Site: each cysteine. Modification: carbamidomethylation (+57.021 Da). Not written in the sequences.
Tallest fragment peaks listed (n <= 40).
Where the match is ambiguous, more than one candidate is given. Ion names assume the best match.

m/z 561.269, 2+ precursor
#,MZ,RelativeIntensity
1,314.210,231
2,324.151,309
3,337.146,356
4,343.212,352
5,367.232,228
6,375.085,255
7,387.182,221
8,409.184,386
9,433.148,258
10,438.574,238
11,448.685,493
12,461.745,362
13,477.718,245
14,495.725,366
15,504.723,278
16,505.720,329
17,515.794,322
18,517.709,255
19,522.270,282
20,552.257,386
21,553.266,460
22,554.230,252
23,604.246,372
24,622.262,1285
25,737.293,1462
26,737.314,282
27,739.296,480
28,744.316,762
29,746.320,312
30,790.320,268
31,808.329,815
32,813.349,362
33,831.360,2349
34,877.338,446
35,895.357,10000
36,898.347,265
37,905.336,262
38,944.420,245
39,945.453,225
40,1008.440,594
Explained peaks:
y5: 622.262
y6 +D: 737.293
y7 +A: 808.329
y8 +S: 895.357
y9 +L: 1008.440
y9++: 504.723
b3 +ILS: 314.210
y5-H2O: 604.246
y7-H2O: 790.320
y8-CH4SO: 831.360
y8-H2O: 877.338
y9-H2O++: 495.725
b4-H2O: 367.232
b7-H2O: 744.316
precursor-H2O++: 552.257
Peptide call: ILSADDM[Oxidation]QGR [99%]
PTMs: oxidation on M7 | Intensity explained: 72% | Bonds covered: 5 of 9 | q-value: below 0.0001 | Stretches of unproven order: D6-R10

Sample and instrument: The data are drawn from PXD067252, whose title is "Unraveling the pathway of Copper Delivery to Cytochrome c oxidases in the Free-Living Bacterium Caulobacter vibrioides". The origin of the sample is Caulobacter vibrioides NA1000. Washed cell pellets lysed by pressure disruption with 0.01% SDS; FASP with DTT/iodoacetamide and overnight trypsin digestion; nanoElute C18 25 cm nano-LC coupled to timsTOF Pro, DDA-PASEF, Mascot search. Sample conditions: strain: NA1000; material: whole cells. The protease here was trypsin. Spectrometer: timsTOF Pro.